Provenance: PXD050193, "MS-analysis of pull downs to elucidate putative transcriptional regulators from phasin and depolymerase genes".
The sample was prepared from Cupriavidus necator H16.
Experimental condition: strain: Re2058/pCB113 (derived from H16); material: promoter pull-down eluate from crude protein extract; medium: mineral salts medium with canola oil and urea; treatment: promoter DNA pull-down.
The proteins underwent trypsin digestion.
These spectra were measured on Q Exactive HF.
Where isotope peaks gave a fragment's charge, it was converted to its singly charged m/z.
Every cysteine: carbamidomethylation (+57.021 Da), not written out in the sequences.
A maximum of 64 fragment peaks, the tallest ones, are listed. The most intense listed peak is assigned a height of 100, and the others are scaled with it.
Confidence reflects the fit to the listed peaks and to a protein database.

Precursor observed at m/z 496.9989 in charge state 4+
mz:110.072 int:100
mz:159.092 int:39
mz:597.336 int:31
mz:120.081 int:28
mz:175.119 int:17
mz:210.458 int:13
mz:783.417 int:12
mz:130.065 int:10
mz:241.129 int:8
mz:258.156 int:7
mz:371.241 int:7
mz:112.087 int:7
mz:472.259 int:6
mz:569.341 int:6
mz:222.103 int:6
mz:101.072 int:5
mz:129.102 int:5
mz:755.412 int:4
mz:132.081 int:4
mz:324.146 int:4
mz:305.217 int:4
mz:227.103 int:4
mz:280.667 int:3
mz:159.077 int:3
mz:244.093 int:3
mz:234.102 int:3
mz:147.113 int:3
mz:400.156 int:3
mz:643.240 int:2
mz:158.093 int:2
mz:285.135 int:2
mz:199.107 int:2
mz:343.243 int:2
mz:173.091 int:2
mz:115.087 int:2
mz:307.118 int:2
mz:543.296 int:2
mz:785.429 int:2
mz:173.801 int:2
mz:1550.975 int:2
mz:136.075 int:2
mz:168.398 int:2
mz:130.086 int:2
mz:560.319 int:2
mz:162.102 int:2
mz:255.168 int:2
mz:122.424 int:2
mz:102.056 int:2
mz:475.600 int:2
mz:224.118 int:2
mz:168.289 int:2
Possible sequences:
* TRLPEWHFDQDAGTRR (90%)
PTMs: none
Formula: C86H129N29O26
Mass error: +0.1 ppm
Bond coverage: 6 of 15
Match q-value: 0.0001
Protein's organism: Cupriavidus necator
Measured neutral mass: 1983.966 Da
Marked peaks:
175.12: y1
280.67: y5^2
258.16: b2
371.24: b3
597.34: b5
783.42: b6
158.09: y1-NH3
472.26: y4-NH3
543.30: y5-NH3
241.13: b2-NH3
343.24: a3
569.34: a5
159.08: internal GT
199.11: internal PE-CO
227.10: internal PE
244.09: internal DQ
285.14: internal HF
324.15: internal WH
101.07: imm Q
102.06: imm E
110.07: imm H
112.09: imm R-NH3
120.08: imm F
159.09: imm W